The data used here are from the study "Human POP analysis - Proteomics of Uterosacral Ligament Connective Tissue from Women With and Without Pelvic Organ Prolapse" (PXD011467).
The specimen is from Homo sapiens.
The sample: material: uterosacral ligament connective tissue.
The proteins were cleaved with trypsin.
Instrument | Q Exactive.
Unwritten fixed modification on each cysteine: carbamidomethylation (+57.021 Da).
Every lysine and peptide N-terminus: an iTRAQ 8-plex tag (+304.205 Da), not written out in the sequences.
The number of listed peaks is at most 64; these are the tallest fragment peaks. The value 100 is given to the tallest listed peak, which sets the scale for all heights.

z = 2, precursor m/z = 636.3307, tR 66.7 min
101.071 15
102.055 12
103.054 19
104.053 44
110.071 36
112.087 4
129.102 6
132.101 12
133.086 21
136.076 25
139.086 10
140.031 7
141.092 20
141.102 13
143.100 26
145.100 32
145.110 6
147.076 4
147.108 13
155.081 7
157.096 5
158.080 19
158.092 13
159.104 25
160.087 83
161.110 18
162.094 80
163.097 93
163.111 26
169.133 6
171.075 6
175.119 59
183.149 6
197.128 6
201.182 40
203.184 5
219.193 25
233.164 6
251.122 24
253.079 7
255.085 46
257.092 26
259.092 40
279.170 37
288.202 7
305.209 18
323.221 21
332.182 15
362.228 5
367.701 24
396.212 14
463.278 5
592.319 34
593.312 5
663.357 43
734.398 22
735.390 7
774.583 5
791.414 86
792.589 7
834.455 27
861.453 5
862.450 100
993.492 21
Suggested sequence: GTEAAGAMFL
How sure: 99%
Modifications: only the fixed ones
Error: -5.2 ppm
Matched intensity: 31%
Backbone bonds with an ion: 9 of 9
Observed mass: 1270.647 Da
Specificity: one end was not made by the enzyme
Stretches of unproven order: none
Fragment matches: 102.055 is Imm-E, 104.053 is Imm-M, 132.101 is y1, 279.170 is y2, 305.209 is cleaved tag, 362.228 is b1, 463.278 is b2, 592.319 is b3, 663.357 is b4, 734.398 is b5, 791.414 is b6, 834.455 is a7, 862.450 is b7, 993.492 is b8